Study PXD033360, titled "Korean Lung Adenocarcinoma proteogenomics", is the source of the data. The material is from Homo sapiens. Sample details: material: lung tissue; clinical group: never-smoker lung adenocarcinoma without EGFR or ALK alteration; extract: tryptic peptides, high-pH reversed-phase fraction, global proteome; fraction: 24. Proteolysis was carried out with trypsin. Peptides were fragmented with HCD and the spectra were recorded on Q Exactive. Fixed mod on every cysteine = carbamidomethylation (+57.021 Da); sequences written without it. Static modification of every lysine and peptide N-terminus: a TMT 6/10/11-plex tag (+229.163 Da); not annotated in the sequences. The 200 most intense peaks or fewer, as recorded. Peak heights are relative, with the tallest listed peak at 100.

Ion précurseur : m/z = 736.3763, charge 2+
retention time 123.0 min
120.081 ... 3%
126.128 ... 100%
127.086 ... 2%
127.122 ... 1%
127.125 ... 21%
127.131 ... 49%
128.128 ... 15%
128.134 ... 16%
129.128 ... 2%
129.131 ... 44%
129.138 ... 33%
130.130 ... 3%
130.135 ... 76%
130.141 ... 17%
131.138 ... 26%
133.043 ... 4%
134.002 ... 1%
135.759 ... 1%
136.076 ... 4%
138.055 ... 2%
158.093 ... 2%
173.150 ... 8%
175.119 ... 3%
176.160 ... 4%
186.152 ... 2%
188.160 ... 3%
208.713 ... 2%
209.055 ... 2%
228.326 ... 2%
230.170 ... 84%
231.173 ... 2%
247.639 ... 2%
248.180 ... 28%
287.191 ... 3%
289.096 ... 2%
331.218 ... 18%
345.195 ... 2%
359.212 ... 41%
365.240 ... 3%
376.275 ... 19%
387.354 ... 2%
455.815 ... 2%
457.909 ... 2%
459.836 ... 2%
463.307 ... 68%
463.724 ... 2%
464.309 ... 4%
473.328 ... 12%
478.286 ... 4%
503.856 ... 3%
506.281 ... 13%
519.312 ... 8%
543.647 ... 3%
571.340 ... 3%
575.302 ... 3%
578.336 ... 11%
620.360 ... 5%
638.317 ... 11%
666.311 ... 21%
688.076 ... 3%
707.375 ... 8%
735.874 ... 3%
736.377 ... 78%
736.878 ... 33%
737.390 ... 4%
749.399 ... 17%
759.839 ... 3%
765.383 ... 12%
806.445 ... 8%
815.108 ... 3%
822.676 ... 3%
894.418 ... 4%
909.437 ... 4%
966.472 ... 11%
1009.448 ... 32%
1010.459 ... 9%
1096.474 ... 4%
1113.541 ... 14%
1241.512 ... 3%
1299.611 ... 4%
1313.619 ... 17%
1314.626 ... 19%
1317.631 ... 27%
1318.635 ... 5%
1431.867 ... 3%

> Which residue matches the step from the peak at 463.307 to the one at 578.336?
That is a gap of 115.029, so it matches aspartate (D) (residue mass 115.027).

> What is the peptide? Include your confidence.
EFCVEDSK
Confidence in the match: 99%

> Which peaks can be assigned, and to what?
126.13: reporter ion | 230.17: intact tag | 736.38: parent^2 | 130.14: reporter ion | 463.31: y2 | 127.13: reporter ion | 129.13: reporter ion | 359.21: b1 | 129.14: reporter ion | 736.88: parent^2+i | 1009.45: b6 | 131.14: reporter ion | 666.31: b3 | 127.13: reporter ion | 376.28: y1 | 331.22: a1 | 130.14: reporter ion | 128.13: reporter ion | 128.13: reporter ion | 1113.54: y7 | 506.28: b2 | 765.38: b4 | 966.47: y6 | 638.32: a3 | 578.34: y3 | 1010.46: b6+i | 806.45: y5 | 707.38: y4 | 464.31: y2+i | 478.29: a2 | 894.42: b5 | 133.04: imm. C(cam) | 737.39: a4 | 1096.47: b7 | 130.13: reporter ion | 120.08: imm. F | 231.17: intact tag+i | 129.13: reporter ion | 127.12: reporter ion

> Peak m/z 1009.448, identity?
The ion at m/z 1009.448 is b6, corresponding to the first 6 residues (EFCVED), charge 1+.